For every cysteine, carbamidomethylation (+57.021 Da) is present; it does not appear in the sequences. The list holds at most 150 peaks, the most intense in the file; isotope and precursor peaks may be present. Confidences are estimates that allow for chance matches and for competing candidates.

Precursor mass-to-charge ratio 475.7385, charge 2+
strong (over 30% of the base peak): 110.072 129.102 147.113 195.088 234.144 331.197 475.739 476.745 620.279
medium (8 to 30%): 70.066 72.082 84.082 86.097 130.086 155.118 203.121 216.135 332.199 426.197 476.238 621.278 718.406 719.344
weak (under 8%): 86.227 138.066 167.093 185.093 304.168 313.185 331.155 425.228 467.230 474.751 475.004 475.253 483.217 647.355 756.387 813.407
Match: HGPNVDPSK
Conf.: 0.99
Mods: none
Chemical formula: C40H63N13O14
Matched intensity: 76%
Bond coverage: 5 of 8
Protein match: Glutathione peroxidase (100677983, A0A7M7HDW6)
Protein positions: 177-185
Explained peaks: 331.197 [y3]; 620.279 [b6]; 110.072 [imm. H]; 129.102 [y1-H2O]; 475.739 [prec(2+)]; 147.113 [y1]; 234.144 [y2]; 195.088 [b2]; 84.082 [imm. K-NH3]; 476.238 [prec(2+) M+1]; 72.082 [imm. V]; 621.278 [b6 M+1]; 130.086 [y1-NH3]; 216.135 [y2-H2O]; 332.199 [y3 M+1]; 70.066 [imm. P]; 426.197 [int PNVD]; 813.407 [y8]; 313.185 [y3-H2O]; 756.387 [y7]; 167.093 [a2]; 185.093 [int PS]

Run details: Species of origin: Nasonia vitripennis. Protease used: trypsin. Which instrument? Q Exactive HF.